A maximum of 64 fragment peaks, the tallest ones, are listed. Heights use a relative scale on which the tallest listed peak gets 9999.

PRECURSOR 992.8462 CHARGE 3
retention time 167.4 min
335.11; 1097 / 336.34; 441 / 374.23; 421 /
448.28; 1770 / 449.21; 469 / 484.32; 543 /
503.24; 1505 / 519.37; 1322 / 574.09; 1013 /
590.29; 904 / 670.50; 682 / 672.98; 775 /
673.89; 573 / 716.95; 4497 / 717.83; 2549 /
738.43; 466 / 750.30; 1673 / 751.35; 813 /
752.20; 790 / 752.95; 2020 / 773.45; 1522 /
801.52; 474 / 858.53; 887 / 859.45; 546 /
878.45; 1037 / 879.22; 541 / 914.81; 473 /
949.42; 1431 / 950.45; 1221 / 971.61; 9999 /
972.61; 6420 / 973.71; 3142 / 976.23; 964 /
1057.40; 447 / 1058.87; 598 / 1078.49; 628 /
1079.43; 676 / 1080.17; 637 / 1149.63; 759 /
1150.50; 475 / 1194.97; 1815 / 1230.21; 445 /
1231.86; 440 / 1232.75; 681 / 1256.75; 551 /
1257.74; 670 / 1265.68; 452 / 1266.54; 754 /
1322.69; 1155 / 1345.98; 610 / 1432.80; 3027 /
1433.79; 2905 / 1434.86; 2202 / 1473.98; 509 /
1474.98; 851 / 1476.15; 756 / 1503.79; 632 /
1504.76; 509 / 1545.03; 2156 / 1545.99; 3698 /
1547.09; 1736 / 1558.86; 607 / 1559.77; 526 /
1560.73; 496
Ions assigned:
mz,ion
335.11,y2
448.28,y3
519.37,y4
590.29,y5
750.30,y6
878.45,y7
949.42,y8
1078.49,y9
1149.63,y10
1432.80,y13
716.95,y13(2+)
1503.79,y14
670.50,b4
801.52,b5
858.53,b6
971.61,b7
1231.86,b9
1473.98,b11
1545.03,b12
914.81,b15(2+)
449.21,y3 M+1
751.35,y6 M+1
859.45,b6 M+1
972.61,b7 M+1
1150.50,y10 M+1
1433.79,y13 M+1
1504.76,y14 M+1
Likeliest peptide: [TMT6plex]-LLTLMGIPYIEAPGEAEAQC[Carbamidomethyl]AALC[Carbamidomethyl]R
Estimated confidence: very high, 99%
Chemical formula: C127[13C]4H215N32[15N]O39S3 | Theoretical neutral mass: 2975.5122 Da | Precursor error: +1.5 ppm | Intensity explained: 54% | Bond coverage: 16 of 24 | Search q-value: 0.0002 | Protein match: Flap endonuclease 1 (PAPYR_312, A0ABQ8UVE1) | Taxon: Paratrimastix pyriformis | Observed mass: 2975.517 Da | Residues whose order the peaks leave open: L1-L4, P8-Y9, I10-E11, P13-E15, C24-R25

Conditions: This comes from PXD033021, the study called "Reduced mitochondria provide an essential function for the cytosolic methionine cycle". The sample was sourced from Paratrimastix pyriformis. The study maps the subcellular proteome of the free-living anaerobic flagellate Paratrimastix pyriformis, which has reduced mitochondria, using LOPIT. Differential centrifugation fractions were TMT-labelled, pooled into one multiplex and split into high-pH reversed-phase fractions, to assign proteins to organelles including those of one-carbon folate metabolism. The sample: material: cells; tmt channels: differential centrifugation subcellular fractions (LOPIT). enzyme=trypsin. Note that the data were acquired on Orbitrap Fusion with CID fragmentation. MS2 resolution: low (0.5 m/z tolerance).